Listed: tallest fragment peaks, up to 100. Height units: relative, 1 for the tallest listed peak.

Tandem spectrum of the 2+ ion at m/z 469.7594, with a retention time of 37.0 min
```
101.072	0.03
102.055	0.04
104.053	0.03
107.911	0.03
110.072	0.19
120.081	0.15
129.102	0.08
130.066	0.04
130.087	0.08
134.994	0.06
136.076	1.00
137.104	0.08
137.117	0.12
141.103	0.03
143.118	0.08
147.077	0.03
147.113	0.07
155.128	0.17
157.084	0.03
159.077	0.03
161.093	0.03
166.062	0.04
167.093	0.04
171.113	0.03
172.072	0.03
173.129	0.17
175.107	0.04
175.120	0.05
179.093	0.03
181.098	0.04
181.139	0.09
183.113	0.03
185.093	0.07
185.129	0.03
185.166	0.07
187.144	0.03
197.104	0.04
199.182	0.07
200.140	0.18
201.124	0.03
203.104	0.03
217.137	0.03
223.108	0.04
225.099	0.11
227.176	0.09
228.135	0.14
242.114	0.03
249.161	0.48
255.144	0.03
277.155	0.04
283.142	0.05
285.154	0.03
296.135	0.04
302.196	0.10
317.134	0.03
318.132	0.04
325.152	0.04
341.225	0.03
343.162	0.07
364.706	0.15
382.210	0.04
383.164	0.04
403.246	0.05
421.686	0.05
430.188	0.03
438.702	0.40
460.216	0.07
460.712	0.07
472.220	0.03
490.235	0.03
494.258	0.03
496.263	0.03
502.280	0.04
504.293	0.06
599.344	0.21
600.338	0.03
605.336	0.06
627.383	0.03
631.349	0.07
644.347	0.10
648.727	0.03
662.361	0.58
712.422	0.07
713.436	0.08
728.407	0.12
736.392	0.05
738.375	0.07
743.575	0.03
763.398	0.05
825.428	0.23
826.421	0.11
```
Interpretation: LYGTTTFK(+8)
Probability: 0.99
Next best: none found
PTMs: a heavy SILAC label on K8 | Molecular formula: C38[13C]6H67N7[15N]2O13 | Explained intensity: 39% | Taxon: Homo sapiens | Observed mass: 937.504 Da | Order not fixed by the main ion series: none
Ion assignments: 120.081 imm. F, 136.076 imm. Y, 137.117 y1-H2O, 155.128 y1, 249.161 a2, 277.155 b2, 302.196 y2, 403.246 y3, 504.293 y4, 605.336 y5, 644.347 y6-H2O, 662.361 y6, 825.428 y7

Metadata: The specimen is from Homo sapiens. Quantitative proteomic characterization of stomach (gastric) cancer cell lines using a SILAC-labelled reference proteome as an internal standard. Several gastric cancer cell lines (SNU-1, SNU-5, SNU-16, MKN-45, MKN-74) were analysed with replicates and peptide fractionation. The sample: strain: SNU-16; material: cells; health: stomach cancer; fraction: fraction 6. Digestion: trypsin. The measurements used Q Exactive as the mass spectrometer and HCD for fragmentation.